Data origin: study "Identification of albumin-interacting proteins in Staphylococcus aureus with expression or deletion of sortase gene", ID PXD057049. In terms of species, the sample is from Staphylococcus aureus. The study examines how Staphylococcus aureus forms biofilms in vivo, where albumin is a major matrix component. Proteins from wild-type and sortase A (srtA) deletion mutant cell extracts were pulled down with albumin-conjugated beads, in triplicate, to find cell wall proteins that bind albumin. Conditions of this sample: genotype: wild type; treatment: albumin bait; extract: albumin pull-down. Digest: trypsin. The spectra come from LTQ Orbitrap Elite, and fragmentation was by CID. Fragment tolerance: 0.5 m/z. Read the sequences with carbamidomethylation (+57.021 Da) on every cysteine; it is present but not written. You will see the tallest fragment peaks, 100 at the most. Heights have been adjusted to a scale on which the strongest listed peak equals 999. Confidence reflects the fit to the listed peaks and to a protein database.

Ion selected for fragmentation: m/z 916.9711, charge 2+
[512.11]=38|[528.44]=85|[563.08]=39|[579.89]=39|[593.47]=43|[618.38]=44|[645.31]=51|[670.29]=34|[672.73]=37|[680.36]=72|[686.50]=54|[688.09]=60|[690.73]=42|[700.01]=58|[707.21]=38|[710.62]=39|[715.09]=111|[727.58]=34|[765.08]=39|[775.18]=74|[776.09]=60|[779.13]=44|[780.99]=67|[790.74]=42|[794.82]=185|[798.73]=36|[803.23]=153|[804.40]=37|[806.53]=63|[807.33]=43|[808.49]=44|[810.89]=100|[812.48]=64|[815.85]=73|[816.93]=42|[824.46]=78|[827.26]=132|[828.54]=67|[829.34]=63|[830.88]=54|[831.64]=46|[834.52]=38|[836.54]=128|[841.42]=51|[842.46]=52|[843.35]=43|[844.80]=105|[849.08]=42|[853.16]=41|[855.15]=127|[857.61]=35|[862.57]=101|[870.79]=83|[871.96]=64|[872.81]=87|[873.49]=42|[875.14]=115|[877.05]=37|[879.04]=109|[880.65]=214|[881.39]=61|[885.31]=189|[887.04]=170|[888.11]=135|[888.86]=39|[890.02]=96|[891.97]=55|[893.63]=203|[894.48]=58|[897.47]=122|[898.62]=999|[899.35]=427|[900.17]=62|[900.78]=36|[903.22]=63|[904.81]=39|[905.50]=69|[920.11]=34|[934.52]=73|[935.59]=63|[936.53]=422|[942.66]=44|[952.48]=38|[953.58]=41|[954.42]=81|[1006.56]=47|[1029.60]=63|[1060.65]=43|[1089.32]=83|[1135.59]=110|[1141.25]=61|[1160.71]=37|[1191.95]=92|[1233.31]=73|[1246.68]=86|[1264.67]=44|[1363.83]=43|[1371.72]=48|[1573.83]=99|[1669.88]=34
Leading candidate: NLEIVEETVNDGLM(ox)LK
ID confidence: 90%
Modified residues: oxidation on M14
Molecular formula: C78H133N19O29S
Precursor error: +2.1 ppm
Bonds covered: 7 of 15
Measured neutral mass: 1831.928 Da
Peak identities: 806.53 y7; 905.50 y8; 1006.56 y9; 1135.59 y10; 1264.67 y11; 1363.83 y12; 827.26 b7; 1573.83 b14; 1246.68 y11-H2O; 680.36 b6-H2O; 1669.88 b15-NH3; 670.29 a6